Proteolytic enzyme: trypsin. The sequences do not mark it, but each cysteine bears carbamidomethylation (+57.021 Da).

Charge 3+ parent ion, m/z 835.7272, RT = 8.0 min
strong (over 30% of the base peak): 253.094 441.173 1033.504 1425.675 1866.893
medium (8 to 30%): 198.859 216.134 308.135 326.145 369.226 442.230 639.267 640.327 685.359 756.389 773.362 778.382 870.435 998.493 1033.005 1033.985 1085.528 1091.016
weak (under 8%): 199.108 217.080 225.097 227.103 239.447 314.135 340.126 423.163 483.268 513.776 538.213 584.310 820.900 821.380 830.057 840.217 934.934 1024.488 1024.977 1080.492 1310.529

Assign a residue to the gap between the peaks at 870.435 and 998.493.
The distance between the peaks is 128.058, which fits the residue mass of glutamine (Q), 128.059.

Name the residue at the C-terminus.
R, that is, arginine.

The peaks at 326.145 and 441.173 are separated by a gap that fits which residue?
Gap 115.028: aspartate (D), residue mass 115.027.

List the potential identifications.
1) TSHDPTPESKPNESQNATTNPPR (prob. 99%)

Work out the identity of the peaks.
199.11  int(PT)
216.13  int(SK)
217.08  int(ES)
225.10  int(SH)
227.10  int(PE)
253.09  int(HD)
308.14  b3-H2O
314.14  int(DPT)
326.15  b3
340.13  int(SHD)
369.23  y3
423.16  b4-H2O
441.17  b4
442.23  int(PESK)
483.27  y4
584.31  y5
639.27  b6
640.33  int(PTPESK)
685.36  y6
756.39  y7
820.90  y15++
830.06  parent-NH3+++
870.44  y8
998.49  y9
1024.49  y19-NH3++
1033.01  y19++
1080.49  b10
1085.53  y10
1425.68  y13
1866.89  y17